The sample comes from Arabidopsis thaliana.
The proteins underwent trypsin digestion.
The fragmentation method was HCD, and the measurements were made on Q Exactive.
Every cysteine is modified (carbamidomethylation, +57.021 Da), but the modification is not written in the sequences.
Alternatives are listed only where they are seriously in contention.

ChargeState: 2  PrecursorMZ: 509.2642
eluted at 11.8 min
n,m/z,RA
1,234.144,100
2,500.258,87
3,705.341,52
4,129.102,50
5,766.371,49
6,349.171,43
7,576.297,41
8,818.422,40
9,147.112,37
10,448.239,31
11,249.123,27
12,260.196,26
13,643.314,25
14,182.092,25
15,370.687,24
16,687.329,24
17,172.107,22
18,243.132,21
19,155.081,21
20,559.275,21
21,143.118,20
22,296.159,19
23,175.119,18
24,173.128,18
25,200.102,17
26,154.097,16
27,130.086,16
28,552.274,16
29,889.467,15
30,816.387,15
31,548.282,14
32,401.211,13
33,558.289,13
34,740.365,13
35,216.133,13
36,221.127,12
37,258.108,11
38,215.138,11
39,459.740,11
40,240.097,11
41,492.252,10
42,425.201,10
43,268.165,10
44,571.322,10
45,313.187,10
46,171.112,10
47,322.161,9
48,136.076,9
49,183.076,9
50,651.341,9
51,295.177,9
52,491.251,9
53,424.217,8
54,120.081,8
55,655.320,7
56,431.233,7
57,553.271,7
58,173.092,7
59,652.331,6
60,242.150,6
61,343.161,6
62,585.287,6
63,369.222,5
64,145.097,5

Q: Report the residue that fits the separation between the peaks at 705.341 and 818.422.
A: The interval measures 113.081 and matches leucine or isoleucine (L/I), residue mass 113.084.

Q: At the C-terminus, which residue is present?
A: Lysine, i.e. K.

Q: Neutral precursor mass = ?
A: Applying (m/z − 1.00728) × 2 yields 1016.514 Da.

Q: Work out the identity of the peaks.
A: [(147.112, "y1 +K"), (234.144, "y2 +S"), (349.171, "y3 +D"), (448.239, "y4 +V"), (576.297, "y5 +Q"), (705.341, "y6 +E"), (818.422, "y7 +L"), (889.467, "y8 +A"), (200.102, "b2 +QA"), (313.187, "b3 +L"), (129.102, "y1-H2O"), (130.086, "y1-NH3"), (216.133, "y2-H2O"), (558.289, "y5-H2O"), (559.275, "y5-NH3"), (687.329, "y6-H2O"), (182.092, "b2-H2O"), (183.076, "b2-NH3"), (295.177, "b3-H2O"), (296.159, "b3-NH3"), (424.217, "b4-H2O"), (425.201, "b4-NH3"), (552.274, "b5-H2O"), (651.341, "b6-H2O"), (652.331, "b6-NH3"), (766.371, "b7-H2O"), (172.107, "a2"), (500.258, "parent-H2O(2+)"), (215.138, "internal LE-CO"), (240.097, "internal EQ-H2O"), (243.132, "internal LE"), (258.108, "internal EQ"), (343.161, "internal QVD")]

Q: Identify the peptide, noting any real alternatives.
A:
1. QALEQVDSK (confidence 99%)

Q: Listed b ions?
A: b2 and b3.

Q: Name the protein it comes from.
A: A_TM021B04.11 protein (A_TM021B04.11, O04645), residues 44 to 52 (not unique: other genes encoding it, 4).